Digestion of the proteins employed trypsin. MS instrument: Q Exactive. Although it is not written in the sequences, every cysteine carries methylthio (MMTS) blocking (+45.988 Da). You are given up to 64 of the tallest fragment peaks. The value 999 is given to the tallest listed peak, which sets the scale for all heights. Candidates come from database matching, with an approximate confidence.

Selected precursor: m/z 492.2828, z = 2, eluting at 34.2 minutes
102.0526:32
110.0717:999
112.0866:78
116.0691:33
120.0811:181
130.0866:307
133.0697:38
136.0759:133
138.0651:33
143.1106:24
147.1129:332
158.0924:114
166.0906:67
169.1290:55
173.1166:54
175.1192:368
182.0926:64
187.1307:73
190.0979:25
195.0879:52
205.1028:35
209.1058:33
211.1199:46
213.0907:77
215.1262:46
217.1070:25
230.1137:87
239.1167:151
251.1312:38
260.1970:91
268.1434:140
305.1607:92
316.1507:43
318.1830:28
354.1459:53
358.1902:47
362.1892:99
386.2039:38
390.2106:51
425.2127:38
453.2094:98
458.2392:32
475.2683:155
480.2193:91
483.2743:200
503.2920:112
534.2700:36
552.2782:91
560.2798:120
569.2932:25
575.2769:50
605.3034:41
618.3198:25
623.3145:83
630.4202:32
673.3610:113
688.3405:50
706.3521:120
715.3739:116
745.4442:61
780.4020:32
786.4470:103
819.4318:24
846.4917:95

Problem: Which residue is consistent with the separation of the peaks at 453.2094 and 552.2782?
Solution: Delta = 99.0688; match: valine (V) (residue mass 99.0684).

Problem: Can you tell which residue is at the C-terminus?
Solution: Lysine [K].

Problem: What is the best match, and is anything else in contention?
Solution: HTDVVATLK (confidence 90%)

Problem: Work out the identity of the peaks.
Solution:
  110.0717 imm. H
  130.0866 y1-NH3
  147.1129 y1
  211.1199 a2
  239.1167 b2
  260.1970 y2
  316.1507 int TDV
  425.2127 a4
  453.2094 b4
  483.2743 parent-H2O^2
  534.2700 b5-H2O
  552.2782 b5
  605.3034 b6-H2O
  623.3145 b6
  630.4202 y6
  706.3521 b7-H2O
  745.4442 y7
  819.4318 b8-H2O
  846.4917 y8

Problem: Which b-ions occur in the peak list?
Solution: b2, b4, b5 and b6.